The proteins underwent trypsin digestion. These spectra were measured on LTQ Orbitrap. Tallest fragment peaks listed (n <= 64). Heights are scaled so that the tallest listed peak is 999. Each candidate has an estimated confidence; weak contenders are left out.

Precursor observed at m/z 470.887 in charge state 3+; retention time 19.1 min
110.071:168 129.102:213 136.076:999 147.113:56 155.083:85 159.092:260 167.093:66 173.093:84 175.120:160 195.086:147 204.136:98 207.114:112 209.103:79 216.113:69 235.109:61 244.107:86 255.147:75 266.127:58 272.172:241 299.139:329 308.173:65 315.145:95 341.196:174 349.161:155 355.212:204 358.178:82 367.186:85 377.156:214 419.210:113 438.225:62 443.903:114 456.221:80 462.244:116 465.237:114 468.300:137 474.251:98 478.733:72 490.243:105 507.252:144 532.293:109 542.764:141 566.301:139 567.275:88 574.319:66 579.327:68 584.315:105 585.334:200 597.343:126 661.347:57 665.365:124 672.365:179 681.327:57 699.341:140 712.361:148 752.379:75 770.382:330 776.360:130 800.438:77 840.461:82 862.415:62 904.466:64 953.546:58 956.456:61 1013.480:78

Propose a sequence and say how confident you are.
YYAGWADKDHGK
Probability correct: 99%

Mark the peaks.
110.071,imm H
129.102,y(1)-H2O
136.076,imm Y
147.113,y(1)
159.092,imm W
204.136,y(2)
207.114,int. YA-CO
216.113,int. GW-CO
235.109,int. YA
244.107,int. GW
299.139,a(2)
315.145,int. AGW
341.196,y(3)
456.221,y(4)
478.733,y(8)^2+
507.252,y(9)^2+
542.764,y(10)^2+
566.301,y(5)-H2O
584.315,y(5)
681.327,y(6)-H2O
699.341,y(6)
752.379,y(7)-H2O
770.382,y(7)
956.456,y(8)
1013.480,y(9)

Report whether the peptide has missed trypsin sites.
Uncut after K8; total 1.

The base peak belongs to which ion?
The identity of the m/z 136.076 peak is imm Y: the immonium ion of tyrosine.